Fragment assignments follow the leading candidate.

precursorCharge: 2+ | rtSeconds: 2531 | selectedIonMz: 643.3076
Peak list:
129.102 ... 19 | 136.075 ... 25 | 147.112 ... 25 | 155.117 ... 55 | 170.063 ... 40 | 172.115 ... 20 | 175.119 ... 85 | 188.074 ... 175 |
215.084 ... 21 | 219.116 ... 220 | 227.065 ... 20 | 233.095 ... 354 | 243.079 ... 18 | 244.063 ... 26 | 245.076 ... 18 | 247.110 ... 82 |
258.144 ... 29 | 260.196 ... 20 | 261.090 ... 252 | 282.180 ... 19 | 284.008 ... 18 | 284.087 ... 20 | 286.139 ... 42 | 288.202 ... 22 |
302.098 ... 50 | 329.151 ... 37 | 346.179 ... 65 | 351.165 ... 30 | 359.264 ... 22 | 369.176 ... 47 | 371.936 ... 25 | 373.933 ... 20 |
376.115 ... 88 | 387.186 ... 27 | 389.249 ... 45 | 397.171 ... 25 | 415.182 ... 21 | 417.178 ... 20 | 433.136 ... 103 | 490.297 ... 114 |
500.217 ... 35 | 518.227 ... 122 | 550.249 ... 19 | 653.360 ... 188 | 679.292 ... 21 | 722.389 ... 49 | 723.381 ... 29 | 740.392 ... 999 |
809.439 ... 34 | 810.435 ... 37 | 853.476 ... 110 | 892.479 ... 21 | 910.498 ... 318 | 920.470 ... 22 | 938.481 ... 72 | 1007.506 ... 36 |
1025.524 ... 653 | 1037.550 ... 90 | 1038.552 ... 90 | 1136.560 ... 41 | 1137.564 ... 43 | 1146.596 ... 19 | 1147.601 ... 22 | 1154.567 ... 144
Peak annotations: 175.119 y1 +R, 288.202 y2 +L, 389.249 y3 +T, 490.297 y4 +T, 653.360 y5 +Y, 740.392 y6 +S, 853.476 y7 +I, 910.498 y8 +G, 1025.524 y9 +D, 1154.567 y10 +E, 261.090 b2 +ME, 376.115 b3 +D, 433.136 b4 +G, 892.479 y8-H2O, 1007.506 y9-H2O, 1136.560 y10-H2O, 243.079 b2-H2O, 233.095 a2, 227.065 int ED-H2O, 245.076 int ED, 258.144 int GIS, 284.087 int EDG-H2O, 286.139 int DGI, 302.098 int EDG, 415.182 int EDGI, 136.075 immonium Y, 1137.564 y10-H2O 13C
Leading candidate: MEDGISYTTLR 99%
Share of listed intensity explained: 69%
Backbone bonds with an ion: 10 of 10
Source protein: B-cell receptor CD22 (CD22, P20273)
Measured neutral mass: 1284.601 Da

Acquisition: The specimen is from Homo sapiens. Fragmentation | HCD.